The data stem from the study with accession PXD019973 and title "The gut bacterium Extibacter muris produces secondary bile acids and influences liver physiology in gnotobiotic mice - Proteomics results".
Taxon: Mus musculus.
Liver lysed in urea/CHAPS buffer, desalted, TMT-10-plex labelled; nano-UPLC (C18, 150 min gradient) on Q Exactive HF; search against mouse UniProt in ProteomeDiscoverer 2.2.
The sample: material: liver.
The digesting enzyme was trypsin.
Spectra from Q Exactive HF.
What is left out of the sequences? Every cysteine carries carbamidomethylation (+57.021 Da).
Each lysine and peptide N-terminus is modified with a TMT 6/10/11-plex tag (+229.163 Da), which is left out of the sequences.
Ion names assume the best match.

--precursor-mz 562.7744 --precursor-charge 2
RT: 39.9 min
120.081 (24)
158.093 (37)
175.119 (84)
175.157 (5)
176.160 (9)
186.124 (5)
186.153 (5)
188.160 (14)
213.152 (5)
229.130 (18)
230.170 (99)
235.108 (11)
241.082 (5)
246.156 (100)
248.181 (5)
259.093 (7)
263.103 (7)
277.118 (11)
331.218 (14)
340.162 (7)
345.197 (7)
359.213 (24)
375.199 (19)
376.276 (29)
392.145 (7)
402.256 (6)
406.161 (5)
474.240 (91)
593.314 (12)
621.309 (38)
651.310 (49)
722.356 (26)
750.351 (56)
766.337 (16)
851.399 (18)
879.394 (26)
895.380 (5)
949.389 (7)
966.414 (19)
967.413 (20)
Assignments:
- y1, 175.119
- y2, 246.156
- y3, 375.199
- y5, 651.310
- y6, 766.337
- b1, 359.213
- b2, 474.240
- b3, 621.309
- b4, 750.351
- b5, 879.394
- y1-17, 158.093
- y2-17, 229.130
- a1, 331.218
- a3, 593.314
- a4, 722.356
- a5, 851.399
- internal DF-28, 235.108
- internal EE-18, 241.082
- internal EE, 259.093
- internal DF, 263.103
- internal FE, 277.118
- internal DFE, 392.145
- internal FEE, 406.161
- F immonium, 120.081
- whole tag, 230.170
Suggested sequence: EDFEEAR (99%)
Elemental formula: C45[13C]4H74N11[15N]O18 | Calculated mass: 1123.5349 Da | Precursor error: -0.5 ppm | Intensity explained: 84% | Backbone bonds with an ion: 6 of 6 | Protein match: Argininosuccinate synthase (Ass1, P16460) | Residues: 42-48 | Taxon: Mus musculus | Order taken from the database: none